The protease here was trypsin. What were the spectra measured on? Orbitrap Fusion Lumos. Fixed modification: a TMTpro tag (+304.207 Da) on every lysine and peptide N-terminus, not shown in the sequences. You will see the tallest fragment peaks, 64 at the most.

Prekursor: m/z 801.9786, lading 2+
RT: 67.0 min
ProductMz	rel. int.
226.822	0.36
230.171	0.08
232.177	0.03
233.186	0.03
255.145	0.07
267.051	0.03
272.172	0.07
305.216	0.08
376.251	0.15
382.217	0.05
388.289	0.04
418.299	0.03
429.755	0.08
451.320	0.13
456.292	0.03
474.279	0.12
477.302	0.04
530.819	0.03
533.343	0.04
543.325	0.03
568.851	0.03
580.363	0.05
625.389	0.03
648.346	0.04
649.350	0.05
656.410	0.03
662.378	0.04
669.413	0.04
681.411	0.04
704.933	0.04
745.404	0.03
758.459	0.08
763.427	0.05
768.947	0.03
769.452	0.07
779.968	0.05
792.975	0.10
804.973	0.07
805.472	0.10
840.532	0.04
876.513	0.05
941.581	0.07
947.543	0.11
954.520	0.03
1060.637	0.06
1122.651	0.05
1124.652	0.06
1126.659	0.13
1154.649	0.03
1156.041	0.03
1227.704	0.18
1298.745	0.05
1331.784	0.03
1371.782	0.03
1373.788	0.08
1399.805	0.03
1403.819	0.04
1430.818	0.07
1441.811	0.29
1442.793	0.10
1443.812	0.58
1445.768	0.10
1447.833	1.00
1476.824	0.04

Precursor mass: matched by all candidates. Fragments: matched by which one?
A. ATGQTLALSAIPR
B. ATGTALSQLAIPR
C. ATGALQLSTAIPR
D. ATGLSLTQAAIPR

ATGQTLALSAIPR (A).

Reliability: confident
Peak assignments: 272.172 = y2, 456.292 = y4, 543.325 = y5, 656.410 = y6, 840.532 = y8, 941.581 = y9, 1126.659 = y11, 1227.704 = y12, 376.251 = b1, 477.302 = b2, 662.378 = b4, 763.427 = b5, 876.513 = b6, 947.543 = b7, 1060.637 = b8, 1331.784 = b11, 255.145 = y2-NH3, 792.975 = prec-H2O++, 305.216 = tag ion